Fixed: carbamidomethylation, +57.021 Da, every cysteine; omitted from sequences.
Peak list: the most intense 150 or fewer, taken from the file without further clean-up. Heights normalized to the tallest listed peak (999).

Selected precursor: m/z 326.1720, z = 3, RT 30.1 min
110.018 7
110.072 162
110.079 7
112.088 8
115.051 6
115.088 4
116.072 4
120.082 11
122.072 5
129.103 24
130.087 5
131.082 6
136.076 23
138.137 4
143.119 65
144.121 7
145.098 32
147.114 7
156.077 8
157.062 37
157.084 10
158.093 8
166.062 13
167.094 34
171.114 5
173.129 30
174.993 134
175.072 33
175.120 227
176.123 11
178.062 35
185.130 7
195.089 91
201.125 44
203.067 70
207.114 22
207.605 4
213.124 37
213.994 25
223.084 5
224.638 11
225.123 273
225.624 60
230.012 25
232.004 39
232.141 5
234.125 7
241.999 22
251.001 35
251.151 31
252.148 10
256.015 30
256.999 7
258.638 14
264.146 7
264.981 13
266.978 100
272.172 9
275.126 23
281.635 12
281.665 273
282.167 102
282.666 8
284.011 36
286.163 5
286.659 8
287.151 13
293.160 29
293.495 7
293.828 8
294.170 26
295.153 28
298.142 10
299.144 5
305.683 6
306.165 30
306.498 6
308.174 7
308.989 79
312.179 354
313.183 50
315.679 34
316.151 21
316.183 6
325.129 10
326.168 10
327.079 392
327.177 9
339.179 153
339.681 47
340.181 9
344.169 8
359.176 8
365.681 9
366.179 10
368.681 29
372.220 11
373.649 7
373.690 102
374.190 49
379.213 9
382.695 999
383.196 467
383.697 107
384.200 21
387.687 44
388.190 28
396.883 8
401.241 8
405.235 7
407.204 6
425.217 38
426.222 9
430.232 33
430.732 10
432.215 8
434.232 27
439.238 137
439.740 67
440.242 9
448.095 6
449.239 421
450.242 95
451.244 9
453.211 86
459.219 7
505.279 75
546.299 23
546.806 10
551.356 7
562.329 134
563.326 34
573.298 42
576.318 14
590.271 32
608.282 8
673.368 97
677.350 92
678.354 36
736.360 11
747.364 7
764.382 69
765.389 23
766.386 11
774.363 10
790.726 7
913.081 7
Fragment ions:
| m/z | ion |
|---|---|
| 175.120 | y1 |
| 312.179 | y2 |
| 449.239 | y3 |
| 225.123 | y3++ |
| 562.329 | y4 |
| 281.665 | y4++ |
| 677.350 | y5 |
| 339.179 | y5++ |
| 764.382 | y6 |
| 382.695 | y6++ |
| 439.238 | y7++ |
| 293.160 | y7+++ |
| 213.124 | b2 |
| 158.093 | y1-NH3 |
| 294.170 | y2-H2O |
| 295.153 | y2-NH3 |
| 432.215 | y3-NH3 |
| 747.364 | y6-NH3 |
| 373.690 | y6-H2O++ |
| 430.232 | y7-H2O++ |
| 185.130 | a2 |
| 173.129 | int. LS-CO |
| 175.072 | int. SD-CO |
| 201.125 | int. LS |
| 203.067 | int. SD |
| 251.151 | int. IH |
| 275.126 | int. HH |
| 298.142 | int. LSD-H2O |
| 316.151 | int. LSD |
| 366.179 | int. DIH |
| 453.211 | int. SDIH |
| 110.072 | imm. H |
| 112.088 | imm. R-NH3 |
| 176.123 | y1 isotope |
| 225.624 | y3++ isotope |
| 282.167 | y4++ isotope |
| 282.666 | y4++ 2nd isotope |
| 293.495 | y7+++ isotope |
| 313.183 | y2 isotope |
| 339.681 | y5++ isotope |
| 340.181 | y5++ 2nd isotope |
| 374.190 | y6-H2O++ isotope |
| 383.196 | y6++ isotope |
| 383.697 | y6++ 2nd isotope |
| 384.200 | y6++ 3rd isotope |
| 430.732 | y7-H2O++ isotope |
| 439.740 | y7++ isotope |
| 440.242 | y7++ 2nd isotope |
| 450.242 | y3 isotope |
| 451.244 | y3 2nd isotope |
| 678.354 | y5 isotope |
| 765.389 | y6 isotope |
| 766.386 | y6 2nd isotope |
Leading candidate: (+42.01)-GLSDIHHR
Match confidence: 0.99
Other candidates: none in contention
Elemental formula: C41H65N15O13; Backbone bonds with an ion: 7 of 7; Source protein: Abasic site processing protein HMCES (HMCES, Q96FZ2); Location: 205-212; Taxon: Homo sapiens; Residues the ladder does not order: none

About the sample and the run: The sample comes from Homo sapiens. The protease used was trypsin. Acquired with HCD fragmentation.